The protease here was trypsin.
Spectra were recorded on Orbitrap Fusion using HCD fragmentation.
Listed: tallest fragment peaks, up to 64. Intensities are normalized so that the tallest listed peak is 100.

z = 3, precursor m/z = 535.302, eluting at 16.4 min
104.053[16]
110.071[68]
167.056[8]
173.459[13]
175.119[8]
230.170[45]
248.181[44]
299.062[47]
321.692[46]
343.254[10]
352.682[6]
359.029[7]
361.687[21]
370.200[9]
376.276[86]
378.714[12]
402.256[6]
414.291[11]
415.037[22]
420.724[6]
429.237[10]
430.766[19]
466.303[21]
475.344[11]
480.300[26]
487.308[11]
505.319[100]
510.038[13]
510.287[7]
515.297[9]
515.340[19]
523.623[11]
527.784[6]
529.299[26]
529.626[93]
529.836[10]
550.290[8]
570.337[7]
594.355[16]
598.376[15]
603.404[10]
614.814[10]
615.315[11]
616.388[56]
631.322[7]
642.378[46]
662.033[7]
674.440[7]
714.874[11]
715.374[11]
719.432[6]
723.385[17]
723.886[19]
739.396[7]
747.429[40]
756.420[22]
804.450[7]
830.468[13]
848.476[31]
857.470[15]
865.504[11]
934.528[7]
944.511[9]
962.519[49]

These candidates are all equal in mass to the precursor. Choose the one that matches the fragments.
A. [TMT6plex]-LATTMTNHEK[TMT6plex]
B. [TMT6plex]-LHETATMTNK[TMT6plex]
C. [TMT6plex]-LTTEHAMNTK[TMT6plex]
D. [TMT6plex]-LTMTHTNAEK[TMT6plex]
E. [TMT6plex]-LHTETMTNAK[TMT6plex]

A, sequence [TMT6plex]-LATTMTNHEK[TMT6plex].

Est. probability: 99%
Interpreted peaks: 104.053 immonium M; 110.071 immonium H; 230.170 whole tag; 321.692 y3++; 343.254 b1; 370.200 y4-NH3++; 376.276 y1; 378.714 y4++; 414.291 b2; 420.724 y5-NH3++; 429.237 y5++; 487.308 y2-H2O; 505.319 y2; 515.340 b3; 529.299 precursor-H2O+++; 529.626 precursor-NH3+++; 550.290 b8++; 598.376 b4-H2O; 614.814 b9++; 615.315 b9++ M+1; 616.388 b4; 631.322 y9++; 642.378 y3; 719.432 a5; 739.396 y4-NH3; 747.429 b5; 756.420 y4; 830.468 b6-H2O; 848.476 b6; 857.470 y5; 934.528 a7; 944.511 b7-H2O; 962.519 b7